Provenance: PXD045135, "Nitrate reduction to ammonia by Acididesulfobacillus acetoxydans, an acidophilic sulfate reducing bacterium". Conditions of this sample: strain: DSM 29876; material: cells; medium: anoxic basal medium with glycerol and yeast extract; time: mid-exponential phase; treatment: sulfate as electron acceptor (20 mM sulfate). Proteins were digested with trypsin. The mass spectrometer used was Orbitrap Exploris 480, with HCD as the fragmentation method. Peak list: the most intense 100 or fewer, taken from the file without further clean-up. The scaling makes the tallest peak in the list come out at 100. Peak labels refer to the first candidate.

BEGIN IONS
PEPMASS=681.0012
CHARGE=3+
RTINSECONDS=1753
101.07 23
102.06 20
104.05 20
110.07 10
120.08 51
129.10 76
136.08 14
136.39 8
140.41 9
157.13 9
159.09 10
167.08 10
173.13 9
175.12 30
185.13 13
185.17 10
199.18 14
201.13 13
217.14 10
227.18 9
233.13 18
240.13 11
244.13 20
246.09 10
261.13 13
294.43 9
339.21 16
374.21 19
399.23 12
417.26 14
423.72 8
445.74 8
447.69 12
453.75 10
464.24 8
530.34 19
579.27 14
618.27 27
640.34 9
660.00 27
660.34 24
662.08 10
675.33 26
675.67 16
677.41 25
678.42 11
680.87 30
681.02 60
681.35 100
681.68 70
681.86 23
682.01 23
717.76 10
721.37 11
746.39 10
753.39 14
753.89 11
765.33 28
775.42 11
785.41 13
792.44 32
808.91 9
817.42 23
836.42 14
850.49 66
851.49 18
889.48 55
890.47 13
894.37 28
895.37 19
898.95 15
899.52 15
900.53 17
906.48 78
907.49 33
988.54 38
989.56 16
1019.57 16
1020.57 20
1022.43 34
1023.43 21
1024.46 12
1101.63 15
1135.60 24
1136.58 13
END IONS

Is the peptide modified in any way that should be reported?
The answer is no.

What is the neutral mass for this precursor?
In daltons, 2039.982, from (m/z − 1.00728) × 3.

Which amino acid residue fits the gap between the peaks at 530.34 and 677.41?
The spacing comes out at 147.07. That corresponds to phenylalanine (F), residue mass 147.07.

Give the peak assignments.
101.07: Q immonium | 102.06: E immonium | 104.05: M immonium | 120.08: F immonium | 175.12: y1 | 240.13: b2-H2O | 339.21: y5++ | 417.26: y3 | 447.69: b7++ | 453.75: y7++ | 530.34: y4 | 675.33: p-NH3+++ | 675.67: p-NH3+++ isotope | 677.41: y5 | 678.42: y5 isotope | 765.33: b6 | 775.42: y6-NH3 | 792.44: y6 | 894.37: b7 | 895.37: b7 isotope | 906.48: y7 | 907.49: y7 isotope | 1019.57: y8 | 1020.57: y8 isotope | 1022.43: b8 | 1023.43: b8 isotope

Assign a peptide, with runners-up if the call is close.
KENMDFEQINDFLNKR
Est. probability: 99%